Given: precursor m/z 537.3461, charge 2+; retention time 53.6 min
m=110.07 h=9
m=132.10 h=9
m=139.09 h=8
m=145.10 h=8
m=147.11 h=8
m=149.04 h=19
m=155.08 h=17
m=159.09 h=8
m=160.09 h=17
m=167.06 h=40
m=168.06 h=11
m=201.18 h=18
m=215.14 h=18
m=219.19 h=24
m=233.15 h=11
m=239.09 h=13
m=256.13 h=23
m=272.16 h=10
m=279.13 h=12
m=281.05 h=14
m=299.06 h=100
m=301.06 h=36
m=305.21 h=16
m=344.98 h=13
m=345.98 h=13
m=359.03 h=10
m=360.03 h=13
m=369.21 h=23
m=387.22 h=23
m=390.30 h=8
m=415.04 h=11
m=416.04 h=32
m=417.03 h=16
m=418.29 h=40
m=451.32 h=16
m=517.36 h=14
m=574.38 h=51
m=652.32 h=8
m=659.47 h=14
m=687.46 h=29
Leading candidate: (itraq8)-LVGLPGTL (confidence 99%)
Modified residues: an iTRAQ 8-plex tag on the N-terminus
Formula: C43[13C]7H88N11[15N]O13
Theoretical neutral mass: 1072.6799 Da
Intensity explained: 35%
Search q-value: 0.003
Protein: Uncharacterized protein (C7M84_003471, A0A423TMY5)
Location: 678-685
Taxon: Penaeus vannamei
Cleavage: one end was not made by the enzyme
Order not fixed by the main ion series: P5-G6
Fragment ions: {"132.10": "y1", "233.15": "y2", "387.22": "y4", "418.29": "b1", "517.36": "b2", "574.38": "b3", "687.46": "b4", "215.14": "y2-H2O", "272.16": "y3-H2O", "369.21": "y4-H2O", "390.30": "a1", "659.47": "a4", "256.13": "int(PGT)"}

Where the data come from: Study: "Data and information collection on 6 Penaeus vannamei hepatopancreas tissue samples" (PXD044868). The biological source of the sample is Penaeus vannamei. Sample conditions: material: hepatopancreas; treatment: white spot syndrome virus infection; time: 12 h post infection. Digestion: trypsin. MS instrument: Q Exactive HF.